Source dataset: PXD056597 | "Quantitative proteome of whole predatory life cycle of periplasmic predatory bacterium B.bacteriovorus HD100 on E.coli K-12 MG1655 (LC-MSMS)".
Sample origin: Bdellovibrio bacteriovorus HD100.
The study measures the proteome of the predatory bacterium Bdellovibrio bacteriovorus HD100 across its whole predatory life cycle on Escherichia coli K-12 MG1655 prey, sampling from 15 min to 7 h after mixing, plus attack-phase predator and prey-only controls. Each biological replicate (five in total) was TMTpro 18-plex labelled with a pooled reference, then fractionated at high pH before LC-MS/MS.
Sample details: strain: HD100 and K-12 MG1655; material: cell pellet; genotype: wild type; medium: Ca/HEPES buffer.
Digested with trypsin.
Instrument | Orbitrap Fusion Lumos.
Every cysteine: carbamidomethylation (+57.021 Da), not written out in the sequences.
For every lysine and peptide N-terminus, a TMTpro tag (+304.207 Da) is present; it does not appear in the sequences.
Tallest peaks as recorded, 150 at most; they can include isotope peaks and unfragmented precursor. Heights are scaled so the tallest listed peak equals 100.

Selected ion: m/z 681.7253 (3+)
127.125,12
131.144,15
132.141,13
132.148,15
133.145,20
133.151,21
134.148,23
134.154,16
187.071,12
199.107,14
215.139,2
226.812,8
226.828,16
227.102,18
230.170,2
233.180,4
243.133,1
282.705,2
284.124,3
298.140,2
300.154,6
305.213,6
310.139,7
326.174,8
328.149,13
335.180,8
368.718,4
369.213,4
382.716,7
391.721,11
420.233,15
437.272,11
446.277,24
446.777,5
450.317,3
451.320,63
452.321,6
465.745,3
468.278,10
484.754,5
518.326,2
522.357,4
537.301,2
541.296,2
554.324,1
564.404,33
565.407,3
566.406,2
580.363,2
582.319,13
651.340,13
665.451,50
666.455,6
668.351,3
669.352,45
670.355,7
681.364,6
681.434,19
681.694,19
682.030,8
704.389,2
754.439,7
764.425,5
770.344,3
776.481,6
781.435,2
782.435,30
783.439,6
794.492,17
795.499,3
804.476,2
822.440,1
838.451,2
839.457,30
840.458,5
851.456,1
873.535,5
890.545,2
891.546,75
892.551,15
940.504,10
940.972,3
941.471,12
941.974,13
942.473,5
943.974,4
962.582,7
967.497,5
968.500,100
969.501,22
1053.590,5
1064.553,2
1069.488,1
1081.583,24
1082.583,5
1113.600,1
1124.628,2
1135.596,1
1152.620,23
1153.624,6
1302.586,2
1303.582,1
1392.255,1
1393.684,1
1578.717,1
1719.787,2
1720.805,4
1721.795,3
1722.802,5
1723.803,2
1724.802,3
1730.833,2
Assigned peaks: 451.320 (y1), 564.404 (y2), 282.705 (y2++), 665.451 (y3), 794.492 (y4), 891.546 (y5), 446.277 (y5++), 962.582 (y6), 468.278 (b1), 582.319 (b2), 669.352 (b3), 782.435 (b4), 839.457 (b5), 968.500 (b6), 1081.583 (b7), 1152.620 (b8), 776.481 (y4-H2O), 873.535 (y5-H2O), 437.272 (y5-H2O++), 651.340 (b3-H2O), 764.425 (b4-H2O), 1064.553 (b7-NH3), 1135.596 (b8-NH3), 554.324 (a2), 754.439 (a4), 940.504 (a6), 1053.590 (a7), 1124.628 (a8), 187.071 (internal-GE), 199.107 (internal-PE-CO), 215.139 (internal-TL), 227.102 (internal-PE), 243.133 (internal-EL), 298.140 (internal-APE), 300.154 (internal-LGE), 310.139 (internal-PET-H2O), 328.149 (internal-PET), 305.213 (tag ion), 127.125 (reporter), 131.144 (reporter), 132.141 (reporter), 132.148 (reporter), 133.145 (reporter), 133.151 (reporter), 134.148 (reporter), 134.154 (reporter), 446.777 (y5++ M+1), 452.321 (y1 M+1), 565.407 (y2 M+1), 566.406 (y2 M+2), 666.455 (y3 M+1), 670.355 (b3 M+1), 783.439 (b4 M+1), 795.499 (y4 M+1), 840.458 (b5 M+1), 892.551 (y5 M+1), 969.501 (b6 M+1), 1082.583 (b7 M+1), 1153.624 (b8 M+1)
Peptide: YNSLGELAPETLK (99%)
Modifications: only the fixed ones
Error: -0.2 ppm
Matched intensity: 78%
Taxon: Bdellovibrio bacteriovorus
Observed mass: 2042.154 Da
Residues the ladder does not order: none